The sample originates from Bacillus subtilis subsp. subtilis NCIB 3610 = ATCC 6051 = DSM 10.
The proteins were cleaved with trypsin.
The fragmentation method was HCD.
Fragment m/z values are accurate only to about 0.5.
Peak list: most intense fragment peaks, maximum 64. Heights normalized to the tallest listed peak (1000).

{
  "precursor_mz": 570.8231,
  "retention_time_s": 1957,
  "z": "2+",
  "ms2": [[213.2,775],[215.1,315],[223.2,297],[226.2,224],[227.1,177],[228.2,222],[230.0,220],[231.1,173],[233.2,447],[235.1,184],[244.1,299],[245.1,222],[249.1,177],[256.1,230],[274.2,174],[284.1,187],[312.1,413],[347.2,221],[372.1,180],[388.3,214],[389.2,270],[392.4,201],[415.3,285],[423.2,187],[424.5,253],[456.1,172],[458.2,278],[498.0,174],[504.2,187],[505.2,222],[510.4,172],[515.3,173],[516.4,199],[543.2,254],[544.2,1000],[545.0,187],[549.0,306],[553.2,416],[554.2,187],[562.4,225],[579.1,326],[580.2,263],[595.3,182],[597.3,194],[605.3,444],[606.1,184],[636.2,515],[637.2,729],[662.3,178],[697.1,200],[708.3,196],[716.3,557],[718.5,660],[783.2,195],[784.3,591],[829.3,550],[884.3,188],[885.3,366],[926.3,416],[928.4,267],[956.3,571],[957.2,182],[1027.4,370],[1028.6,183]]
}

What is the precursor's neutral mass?
Using (m/z − 1.00728) × 2, the mass is 1139.632 Da.

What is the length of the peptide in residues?
Its length is 11 residues.

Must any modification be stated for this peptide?
No, there is none to report.

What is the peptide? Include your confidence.
1) LVVLGDPSGQR: 99%

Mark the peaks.
- 544.2: y5
- 213.2: b2
- 716.3: y7
- 829.3: y8
- 312.1: b3
- 1027.4: y10
- 415.3: y8^2+
- 928.4: y9
- 597.3: b6
- 284.1: a3
- 545.0: y5 isotope
- 1028.6: y10 isotope

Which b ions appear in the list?
b2, b3 and b6.

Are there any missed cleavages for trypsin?
No missed cleavages.

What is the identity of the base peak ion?
The peak at m/z 544.2 belongs to y5, i.e. the last 5 residues (PSGQR), charge 1+.